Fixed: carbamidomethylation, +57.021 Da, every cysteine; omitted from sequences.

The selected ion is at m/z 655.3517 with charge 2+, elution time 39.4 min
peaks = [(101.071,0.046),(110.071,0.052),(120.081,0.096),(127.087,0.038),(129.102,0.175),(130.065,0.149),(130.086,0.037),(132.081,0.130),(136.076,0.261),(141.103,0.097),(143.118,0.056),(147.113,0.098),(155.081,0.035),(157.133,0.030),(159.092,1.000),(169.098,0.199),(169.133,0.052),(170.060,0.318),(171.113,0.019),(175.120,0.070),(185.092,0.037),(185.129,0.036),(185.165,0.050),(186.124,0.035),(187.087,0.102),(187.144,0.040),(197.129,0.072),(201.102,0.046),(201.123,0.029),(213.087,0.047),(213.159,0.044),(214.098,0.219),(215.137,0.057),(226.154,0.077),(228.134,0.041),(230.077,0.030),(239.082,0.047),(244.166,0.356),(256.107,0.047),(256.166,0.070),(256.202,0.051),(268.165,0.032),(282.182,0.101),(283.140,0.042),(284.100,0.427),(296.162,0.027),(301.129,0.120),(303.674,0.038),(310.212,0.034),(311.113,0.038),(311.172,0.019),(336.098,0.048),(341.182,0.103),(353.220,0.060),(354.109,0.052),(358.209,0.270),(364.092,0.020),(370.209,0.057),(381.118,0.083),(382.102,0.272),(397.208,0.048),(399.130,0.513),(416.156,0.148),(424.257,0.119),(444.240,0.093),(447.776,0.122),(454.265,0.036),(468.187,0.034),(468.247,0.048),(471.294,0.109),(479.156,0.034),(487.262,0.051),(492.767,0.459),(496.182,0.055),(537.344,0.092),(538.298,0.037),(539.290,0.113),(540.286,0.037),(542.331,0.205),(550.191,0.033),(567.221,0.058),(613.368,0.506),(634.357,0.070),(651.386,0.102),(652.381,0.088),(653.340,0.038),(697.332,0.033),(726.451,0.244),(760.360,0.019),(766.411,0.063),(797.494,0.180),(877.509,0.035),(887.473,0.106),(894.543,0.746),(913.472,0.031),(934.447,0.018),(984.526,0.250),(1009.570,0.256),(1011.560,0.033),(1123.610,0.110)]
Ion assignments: 147.11 (y1) | 244.17 (y2) | 358.21 (y3) | 471.29 (y4) | 542.33 (y5) | 613.37 (y6) | 726.45 (y7) | 797.49 (y8) | 894.54 (y9) | 447.78 (y9++) | 1009.57 (y10) | 1123.61 (y11) | 301.13 (b2) | 416.16 (b3) | 697.33 (b6) | 129.10 (y1-H2O) | 130.09 (y1-NH3) | 226.15 (y2-H2O) | 341.18 (y3-NH3) | 454.27 (y4-NH3) | 877.51 (y9-NH3) | 284.10 (b2-NH3) | 399.13 (b3-NH3) | 496.18 (b4-NH3) | 567.22 (b5-NH3) | 141.10 (PA-CO internal) | 157.13 (AI-CO internal) | 169.10 (PA internal) | 185.09 (DP-CO internal) | 185.13 (AI internal) | 213.09 (DP internal) | 228.13 (LN internal) | 230.08 (ND internal) | 256.17 (AIA internal) | 282.18 (PAI internal) | 353.22 (PAIA internal) | 370.21 (AALN internal) | 397.21 (DPAI internal) | 424.26 (PAIAA internal) | 537.34 (PAIAAL internal) | 159.09 (imm W)
Best hit: WNDPAIAALNPK
Estimated probability: 0.99
PTMs: none | Explained intensity: 61% | Bonds covered: 11 of 11 | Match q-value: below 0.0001 | Order not shown by the fragments: none

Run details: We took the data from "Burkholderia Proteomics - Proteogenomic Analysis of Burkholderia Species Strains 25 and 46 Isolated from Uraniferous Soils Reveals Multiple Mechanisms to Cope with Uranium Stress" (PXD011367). Organism: Burkholderia sp. H5.7(2011). Conditions of this sample: strain: SRS-46; genome: SAMN08567954; material: cells; treatment: untreated (no uranium); dose: 0 µM uranium; time: 1 day; medium: 4 M medium with 0.04% yeast extract. Protease used: trypsin. Instrument: Q Exactive.